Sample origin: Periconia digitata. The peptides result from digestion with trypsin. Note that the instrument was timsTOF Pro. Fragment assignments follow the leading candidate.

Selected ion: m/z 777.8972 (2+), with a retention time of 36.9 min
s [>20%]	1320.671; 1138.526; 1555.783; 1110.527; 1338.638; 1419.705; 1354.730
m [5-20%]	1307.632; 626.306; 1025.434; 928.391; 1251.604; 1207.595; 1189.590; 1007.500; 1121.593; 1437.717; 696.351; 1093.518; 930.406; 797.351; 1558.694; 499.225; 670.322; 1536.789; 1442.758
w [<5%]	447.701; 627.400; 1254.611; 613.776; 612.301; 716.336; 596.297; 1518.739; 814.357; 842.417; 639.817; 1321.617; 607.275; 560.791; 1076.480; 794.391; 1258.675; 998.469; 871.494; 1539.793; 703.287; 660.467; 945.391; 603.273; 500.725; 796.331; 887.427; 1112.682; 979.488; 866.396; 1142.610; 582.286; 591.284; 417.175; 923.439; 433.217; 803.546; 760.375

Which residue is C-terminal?
The residue is valine (V).

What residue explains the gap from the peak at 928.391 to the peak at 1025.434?
With a residue mass of 97.053, proline (P) matches the gap of 97.043.

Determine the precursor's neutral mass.
From (m/z − 1.00728) × 2 we get 1553.780 Da.

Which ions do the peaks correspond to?
- 627.400: y(6)
- 814.357: b(7)
- 928.391: b(8) +N
- 1025.434: b(9) +P
- 1138.526: b(10) +I
- 1251.604: b(11) +L
- 626.306: b(11)(2+)
- 1338.638: b(12) +S
- 1437.717: b(13) +V
- 796.331: b(7)-H2O
- 1321.617: b(12)-NH3
- 1419.705: b(13)-H2O
- 1110.527: a(10)

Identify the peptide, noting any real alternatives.
MPIYHGDNPILSVV [99%]

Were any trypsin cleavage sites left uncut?
None present.

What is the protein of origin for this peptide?
SWIRM-domain-containing protein (PDIGIT_LOCUS7167, A0A9W4XJQ0), residues 475 to 488.

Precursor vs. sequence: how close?
-7.3 ppm, based on a calculated m/z of 777.9029.

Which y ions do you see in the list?
y6.